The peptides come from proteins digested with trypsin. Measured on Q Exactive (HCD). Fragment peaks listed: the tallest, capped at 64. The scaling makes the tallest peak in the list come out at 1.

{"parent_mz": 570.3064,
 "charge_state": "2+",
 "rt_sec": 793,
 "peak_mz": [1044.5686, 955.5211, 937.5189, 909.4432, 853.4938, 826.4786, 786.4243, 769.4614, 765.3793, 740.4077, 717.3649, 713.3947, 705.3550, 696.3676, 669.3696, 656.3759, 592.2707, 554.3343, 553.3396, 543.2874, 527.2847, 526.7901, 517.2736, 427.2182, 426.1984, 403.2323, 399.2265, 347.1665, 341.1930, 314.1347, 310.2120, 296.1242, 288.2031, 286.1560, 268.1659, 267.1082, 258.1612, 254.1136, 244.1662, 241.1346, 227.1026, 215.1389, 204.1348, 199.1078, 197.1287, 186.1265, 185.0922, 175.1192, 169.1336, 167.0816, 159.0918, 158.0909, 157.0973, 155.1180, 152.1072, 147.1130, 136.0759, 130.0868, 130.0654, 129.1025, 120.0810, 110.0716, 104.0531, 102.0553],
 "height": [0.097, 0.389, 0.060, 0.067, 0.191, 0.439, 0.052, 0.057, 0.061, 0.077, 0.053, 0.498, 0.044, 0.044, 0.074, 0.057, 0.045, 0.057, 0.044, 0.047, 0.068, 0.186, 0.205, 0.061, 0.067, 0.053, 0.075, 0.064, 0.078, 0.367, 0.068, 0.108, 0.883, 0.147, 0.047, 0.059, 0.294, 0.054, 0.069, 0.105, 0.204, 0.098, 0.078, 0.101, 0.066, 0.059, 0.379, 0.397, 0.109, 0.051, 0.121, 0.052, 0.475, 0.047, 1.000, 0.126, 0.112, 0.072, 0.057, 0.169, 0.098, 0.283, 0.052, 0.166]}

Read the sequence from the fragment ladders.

The precursor's neutral mass is 1138.598 Da, given m/z 570.3064 and charge 2+.

The y series goes from the C-terminus, and its starting value is water plus a proton (19.018):
y1 175.1192: +156.1014 = R
y2 288.2031: +113.0839 = L/I
y3 403.2323: +115.0292 = D
y4 517.2736: +114.0413 = N
y 713.3947: +196.1211 = a gap that fits P + V (order open)
y 826.4786: +113.0839 = L/I
y 955.5211: +129.0425 = E
Beyond the last y ion, up to the whole peptide (MH+): 184.08 = a gap that fits P + S (order open)

b ions: N-terminus first, starting mass one proton (1.007):
b2 185.0922: +184.0849 = a gap that fits P + S (order open)
b3 314.1347: +129.0425 = E
b4 427.2182: +113.0835 = L/I

Together the steps give <184.0849>EL<196.1211>NDLR, with each open stretch written as its mass. L is written for L/I.

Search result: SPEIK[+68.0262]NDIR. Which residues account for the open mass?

The gap of 184.0849 is SP, calculated 184.085.
The gap of 196.1211 is K[+68.0262], calculated 196.121.
Total: 1138.598 Da calculated, 1138.598 Da from the precursor.

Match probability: 99%
Marked peaks: immonium E (102.0553); a2 (157.0973); y1-NH3 (158.0909); b2-H2O (167.0816); y1 (175.1192); b2 (185.0922); internal-PE-CO (199.1078); internal-PE (227.1026); y2 (288.2031); b3-H2O (296.1242); internal-IK[+68.0262] (310.2120); b3 (314.1347); a4 (399.2265); y3 (403.2323); internal-K[+68.0262]ND (426.1984); b4 (427.2182); y4 (517.2736); y8^2+ (526.7901); y5-NH3 (696.3676); y5 (713.3947); internal-PEIK[+68.0262]ND (765.3793); y6 (826.4786); y7-H2O (937.5189); y7 (955.5211)